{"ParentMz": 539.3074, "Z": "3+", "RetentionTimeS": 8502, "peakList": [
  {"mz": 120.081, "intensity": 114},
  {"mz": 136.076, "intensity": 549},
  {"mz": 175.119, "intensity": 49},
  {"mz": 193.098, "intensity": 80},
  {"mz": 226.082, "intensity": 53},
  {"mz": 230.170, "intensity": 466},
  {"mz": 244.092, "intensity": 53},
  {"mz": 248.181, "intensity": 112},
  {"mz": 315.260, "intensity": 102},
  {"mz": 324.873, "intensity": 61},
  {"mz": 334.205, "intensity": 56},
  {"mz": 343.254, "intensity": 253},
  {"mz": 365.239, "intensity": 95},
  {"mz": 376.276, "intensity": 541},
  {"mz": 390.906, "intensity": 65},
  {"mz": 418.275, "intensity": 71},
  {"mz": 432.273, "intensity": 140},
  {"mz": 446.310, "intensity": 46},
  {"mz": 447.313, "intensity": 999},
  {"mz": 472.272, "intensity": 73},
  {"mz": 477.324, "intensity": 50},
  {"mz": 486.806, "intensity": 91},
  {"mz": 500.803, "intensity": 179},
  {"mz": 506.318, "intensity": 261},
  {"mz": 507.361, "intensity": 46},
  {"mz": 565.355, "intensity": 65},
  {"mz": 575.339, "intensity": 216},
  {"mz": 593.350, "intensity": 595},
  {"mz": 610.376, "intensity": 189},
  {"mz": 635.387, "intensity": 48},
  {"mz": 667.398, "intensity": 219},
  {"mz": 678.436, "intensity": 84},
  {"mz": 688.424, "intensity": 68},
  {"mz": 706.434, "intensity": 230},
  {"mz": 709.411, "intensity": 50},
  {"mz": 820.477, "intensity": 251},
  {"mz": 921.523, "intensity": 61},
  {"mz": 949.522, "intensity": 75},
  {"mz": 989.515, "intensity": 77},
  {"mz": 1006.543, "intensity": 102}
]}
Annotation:
m/z 376.276: y1 +K(tmt)
m/z 447.313: y2 +A
m/z 610.376: y3 +Y
m/z 667.398: y4 +G
m/z 334.205: y4^2+
m/z 343.254: b1 +(tmt)-I
m/z 506.318: b2 +Y
m/z 593.350: b3 +S
m/z 706.434: b4 +L
m/z 820.477: b5 +N
m/z 949.522: b6 +E
m/z 1006.543: b7 +G
m/z 575.339: b3-18
m/z 688.424: b4-18
m/z 989.515: b7-17
m/z 315.260: a1
m/z 565.355: a3
m/z 678.436: a4
m/z 921.523: a6
m/z 226.082: internal NE-18
m/z 244.092: internal NE
m/z 136.076: Imm-Y
m/z 230.170: intact tag
Suggested sequence: (tmt)-IYSLNEGYAK(tmt)
Assignment confidence: 0.99
Calculated monoisotopic mass: 1614.9023 Da
Backbone bonds with an ion: 9 of 9
Protein match: Fructose-1,6-bisphosphatase isozyme 2 (FBP2, O00757)
Protein's organism: Homo sapiens
Precursor neutral mass: 1614.900 Da

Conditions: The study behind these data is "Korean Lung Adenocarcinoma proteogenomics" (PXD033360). Taxonomy: Homo sapiens. Sample details: material: lung tissue; clinical group: never-smoker lung adenocarcinoma without EGFR or ALK alteration; extract: tryptic peptides, high-pH reversed-phase fraction, global proteome; fraction: 11. Enzymatic digestion was performed using trypsin. Mass spectrometer: Q Exactive. Fragmentation method: HCD.